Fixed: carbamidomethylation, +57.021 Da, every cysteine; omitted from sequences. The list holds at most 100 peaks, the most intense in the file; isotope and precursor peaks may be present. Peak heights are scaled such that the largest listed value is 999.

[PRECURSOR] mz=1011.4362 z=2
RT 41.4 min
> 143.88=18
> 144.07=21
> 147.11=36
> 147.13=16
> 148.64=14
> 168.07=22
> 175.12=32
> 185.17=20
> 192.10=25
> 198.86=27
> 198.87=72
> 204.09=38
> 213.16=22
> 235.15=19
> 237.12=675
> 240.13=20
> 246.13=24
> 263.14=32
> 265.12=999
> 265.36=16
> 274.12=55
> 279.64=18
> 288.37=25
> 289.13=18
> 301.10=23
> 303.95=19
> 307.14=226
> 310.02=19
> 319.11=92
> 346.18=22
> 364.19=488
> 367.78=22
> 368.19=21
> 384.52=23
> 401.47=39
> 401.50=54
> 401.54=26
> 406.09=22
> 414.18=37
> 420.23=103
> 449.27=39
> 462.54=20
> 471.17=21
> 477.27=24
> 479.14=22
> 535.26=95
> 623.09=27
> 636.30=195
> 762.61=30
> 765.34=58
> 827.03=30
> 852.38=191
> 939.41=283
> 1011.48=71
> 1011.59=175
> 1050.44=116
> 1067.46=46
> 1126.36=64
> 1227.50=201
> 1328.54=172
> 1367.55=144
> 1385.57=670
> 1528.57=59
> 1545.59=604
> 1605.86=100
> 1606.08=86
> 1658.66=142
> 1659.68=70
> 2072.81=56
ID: TYVLCGTCQSSETDLCK (prob. 0.99)
Modified residues: only the fixed ones; Monoisotopic mass: 2020.8540 Da; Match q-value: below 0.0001; From protein: Eukaryotic translation initiation factor 2 subunit 2 (C4QPK4); Organism: Schistosoma mansoni; Neutral mass: 2020.858 Da; Residues the ladder does not order: T1-Y2
Peak assignments:
  147.11 y1 +K
  307.14 y2 +C
  420.23 y3 +L
  535.26 y4 +D
  636.30 y5 +T
  765.34 y6 +E
  852.38 y7 +S
  939.41 y8 +S
  1067.46 y9 +Q
  1227.50 y10 +C
  1328.54 y11 +T
  1385.57 y12 +G
  1545.59 y13 +C
  265.12 b2 +TY
  364.19 b3 +V
  477.27 b4 +L
  289.13 y2-H2O
  1050.44 y9-NH3
  1367.55 y12-H2O
  1528.57 y13-NH3
  346.18 b3-H2O
  237.12 a2
  449.27 a4
  185.17 internal VL-CO
  213.16 internal VL
  235.15 internal YV-CO
  246.13 internal LC-CO
  263.14 internal YV
  274.12 internal LC
  301.10 internal CGT-H2O
  319.11 internal CGT
  479.14 internal CGTC

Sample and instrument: Organism of origin: Schistosoma mansoni. Experimental condition: material: esophageal fragment; time: adult, 45 days after mouse infection. The protease used was trypsin.